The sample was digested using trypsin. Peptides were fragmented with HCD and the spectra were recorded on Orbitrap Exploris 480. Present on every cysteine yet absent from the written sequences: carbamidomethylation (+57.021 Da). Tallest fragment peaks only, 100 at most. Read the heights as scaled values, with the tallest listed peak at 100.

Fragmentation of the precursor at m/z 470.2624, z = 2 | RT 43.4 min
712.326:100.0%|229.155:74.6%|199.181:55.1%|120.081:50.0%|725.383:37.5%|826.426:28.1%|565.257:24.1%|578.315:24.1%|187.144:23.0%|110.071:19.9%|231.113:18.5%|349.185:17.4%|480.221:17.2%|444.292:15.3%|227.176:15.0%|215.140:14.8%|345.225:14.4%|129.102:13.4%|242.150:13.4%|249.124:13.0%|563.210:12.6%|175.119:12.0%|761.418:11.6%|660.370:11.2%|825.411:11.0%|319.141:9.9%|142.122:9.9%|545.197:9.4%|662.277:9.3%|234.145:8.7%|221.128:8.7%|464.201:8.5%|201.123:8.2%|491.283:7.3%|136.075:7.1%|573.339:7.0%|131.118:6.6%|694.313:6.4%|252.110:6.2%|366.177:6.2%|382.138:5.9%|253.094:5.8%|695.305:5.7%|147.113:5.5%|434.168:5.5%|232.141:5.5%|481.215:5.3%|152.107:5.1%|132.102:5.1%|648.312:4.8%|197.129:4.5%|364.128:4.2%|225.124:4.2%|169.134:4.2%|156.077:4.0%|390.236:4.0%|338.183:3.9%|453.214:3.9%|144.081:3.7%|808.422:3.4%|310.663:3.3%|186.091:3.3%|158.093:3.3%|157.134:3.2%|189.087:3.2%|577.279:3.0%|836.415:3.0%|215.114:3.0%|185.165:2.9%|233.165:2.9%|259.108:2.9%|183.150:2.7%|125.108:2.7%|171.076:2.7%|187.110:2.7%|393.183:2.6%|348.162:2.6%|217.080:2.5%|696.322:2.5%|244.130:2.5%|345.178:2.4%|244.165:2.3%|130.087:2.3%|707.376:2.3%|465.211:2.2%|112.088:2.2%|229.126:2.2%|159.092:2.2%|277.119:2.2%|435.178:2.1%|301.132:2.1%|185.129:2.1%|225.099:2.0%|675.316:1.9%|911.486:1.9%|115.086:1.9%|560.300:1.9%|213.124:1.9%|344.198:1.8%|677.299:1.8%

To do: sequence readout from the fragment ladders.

Since the precursor at m/z 470.2624 has charge 2+, its neutral mass is 938.510 Da.

Start at 19.018 (water plus a proton) and follow the y series from the C-terminus:
y1 147.113: +128.095 = K
y2 234.145: +87.032 = S
y(n) 390.236: +156.091 = possibly R, or G + V
y(n) 491.283: +101.047 = T
y(n) 578.315: +87.032 = S
y(n) 725.383: +147.068 = F
y(n) 826.426: +101.043 = T
Last y -> MH+ (whole peptide): 113.09 = L/I

Putting the steps together: LTFST(156.091 Da)SK. This is not a full sequence. Mass does not tell L from I, so L stands for either.

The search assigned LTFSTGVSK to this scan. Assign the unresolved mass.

GV weighs 156.090, for the gap of 156.091.
The whole peptide comes to 938.507 Da, against 938.510 measured.

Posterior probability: 99%
Fragment assignments: 147.113 (y1), 234.145 (y2), 390.236 (y4), 491.283 (y5), 578.315 (y6), 725.383 (y7), 826.426 (y8), 215.140 (b2), 129.102 (y1-H2O), 130.087 (y1-NH3), 187.110 (y4-NH3^2+), 560.300 (y6-H2O), 707.376 (y7-H2O), 808.422 (y8-H2O), 197.129 (b2-H2O), 344.198 (b3-H2O), 187.144 (a2), 244.130 (int(GVS)), 345.178 (int(STGV)), 120.081 (imm(F))